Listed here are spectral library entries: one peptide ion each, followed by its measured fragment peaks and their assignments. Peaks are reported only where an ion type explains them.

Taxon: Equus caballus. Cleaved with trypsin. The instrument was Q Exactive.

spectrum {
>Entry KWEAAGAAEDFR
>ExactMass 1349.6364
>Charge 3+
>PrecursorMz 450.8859
m/z       rel_int   assignment
=============================
143.08    3.6       int. AA
157.11    1.3       y1-H2O
158.09    7.9       b2++
159.09    5.4       immonium W
173.09    8.9       int. EA-CO
175.12    24.1      y1
200.10    2.5       int. AAG
201.09    6.8       int. EA
227.07    1.5       int. ED-H2O
235.11    4.7       int. DF-CO
245.08    2.3       int. ED
263.10    1.3       int. DF
271.14    1.4       int. AAGA
287.19    1.5       a2
298.16    2.5       b2-NH3
305.16    8.9       y2-NH3
315.18    3.0       b2
316.13    3.4       int. WE
322.19    100.0     y2
329.15    2.7       int. EAAG
387.17    3.9       int. WEA
420.19    1.4       y3-NH3
426.21    1.4       b3-H2O
437.21    20.3      y3
444.22    3.6       b3
497.25    1.2       b4-H2O
515.26    9.8       b4
548.25    6.0       y4-H2O
566.26    17.3      y4
586.30    3.2       b5
615.33    2.1       a6
625.31    2.9       b6-H2O
637.29    21.4      y5
643.32    15.0      b6
686.36    2.1       a7
708.33    3.0       y6
714.36    6.4       b7
765.35    4.6       y7
785.39    1.3       b8
}
Confidence in the match: 0.99